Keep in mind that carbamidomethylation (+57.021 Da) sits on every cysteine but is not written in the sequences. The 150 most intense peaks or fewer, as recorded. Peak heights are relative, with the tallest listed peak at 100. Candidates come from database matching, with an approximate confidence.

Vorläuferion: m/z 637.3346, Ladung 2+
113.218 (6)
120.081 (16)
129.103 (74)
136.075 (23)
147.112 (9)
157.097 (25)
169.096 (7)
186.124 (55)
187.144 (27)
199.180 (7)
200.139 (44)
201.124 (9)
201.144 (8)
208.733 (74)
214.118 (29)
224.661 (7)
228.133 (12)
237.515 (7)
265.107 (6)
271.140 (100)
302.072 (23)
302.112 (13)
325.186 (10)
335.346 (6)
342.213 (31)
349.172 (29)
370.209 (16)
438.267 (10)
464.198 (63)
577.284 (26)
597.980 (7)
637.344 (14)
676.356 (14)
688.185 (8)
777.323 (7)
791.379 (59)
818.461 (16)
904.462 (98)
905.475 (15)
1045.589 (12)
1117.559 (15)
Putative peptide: GVNVLDVIN[Deamidated]SDK, probability 0.99
Mods: deamidation on N9
Elemental formula: C54H92N14O21
Calculated mass: 1272.6561 Da
Precursor error: -1.2 ppm
Bonds covered: 9 of 11
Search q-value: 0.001
From protein: Large ribosomal subunit protein uL4 (rplD, A0A3Q8CC56)
Position in protein: 180-191
Explained peaks: {"271.140": "b(3)", "904.462": "y(8)", "129.103": "a(2)", "464.198": "y(4)", "791.379": "y(7)", "186.124": "internal VN-CO", "342.213": "a(4)", "214.118": "internal VN", "349.172": "y(3)", "577.284": "y(5)", "157.097": "b(2)", "370.209": "b(4)", "676.356": "y(6)", "147.112": "y(1)"}

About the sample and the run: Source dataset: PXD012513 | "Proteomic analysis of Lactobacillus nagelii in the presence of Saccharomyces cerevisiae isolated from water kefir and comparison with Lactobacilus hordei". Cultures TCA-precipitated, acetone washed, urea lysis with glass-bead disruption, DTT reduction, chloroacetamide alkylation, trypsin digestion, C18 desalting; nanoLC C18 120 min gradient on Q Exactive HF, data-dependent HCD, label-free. Sample details: organism: Liquorilactobacillus hordei; strain: TMW 1.1822; material: whole culture cells; treatment: none (single culture); time: 10 hour; medium: water kefir medium. Proteolysis was carried out with trypsin. Instrument used: Q Exactive HF. Fragmentation used: HCD.